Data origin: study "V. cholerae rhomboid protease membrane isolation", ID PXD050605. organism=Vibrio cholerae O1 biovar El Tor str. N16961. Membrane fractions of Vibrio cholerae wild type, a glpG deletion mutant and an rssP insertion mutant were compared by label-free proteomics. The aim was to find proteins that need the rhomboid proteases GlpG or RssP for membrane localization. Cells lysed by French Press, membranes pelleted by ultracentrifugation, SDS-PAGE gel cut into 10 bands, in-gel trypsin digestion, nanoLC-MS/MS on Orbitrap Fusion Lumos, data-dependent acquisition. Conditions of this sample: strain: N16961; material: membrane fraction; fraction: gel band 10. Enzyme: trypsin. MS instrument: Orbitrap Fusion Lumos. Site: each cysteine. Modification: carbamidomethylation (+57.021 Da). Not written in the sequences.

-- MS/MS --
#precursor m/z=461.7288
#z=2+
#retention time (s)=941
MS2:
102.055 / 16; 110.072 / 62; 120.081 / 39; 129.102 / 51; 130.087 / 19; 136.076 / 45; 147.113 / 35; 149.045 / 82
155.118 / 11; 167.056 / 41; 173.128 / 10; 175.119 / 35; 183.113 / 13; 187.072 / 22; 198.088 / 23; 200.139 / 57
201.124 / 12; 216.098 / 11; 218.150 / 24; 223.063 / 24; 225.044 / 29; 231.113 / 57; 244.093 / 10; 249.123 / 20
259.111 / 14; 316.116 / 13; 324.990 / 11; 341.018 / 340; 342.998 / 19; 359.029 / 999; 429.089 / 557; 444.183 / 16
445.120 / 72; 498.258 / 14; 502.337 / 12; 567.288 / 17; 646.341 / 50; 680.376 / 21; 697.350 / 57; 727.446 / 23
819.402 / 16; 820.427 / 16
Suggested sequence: EFGEEIAK, probability 0.90
Modifications: none
Elemental formula: C41H63N9O15
Theoretical neutral mass: 921.4444 Da
Mass error: -1.4 ppm
Explained intensity: 11%
Backbone bonds with an ion: 3 of 7
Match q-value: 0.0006
What each peak is: a1 at 102.055, imm. F at 120.081, y1-18 at 129.102, y1-17 at 130.087, y1 at 147.113, y2-18 at 200.139, y2-17 at 201.124, y2 at 218.150, a2 at 249.123, b2-18 at 259.111, y6 at 646.341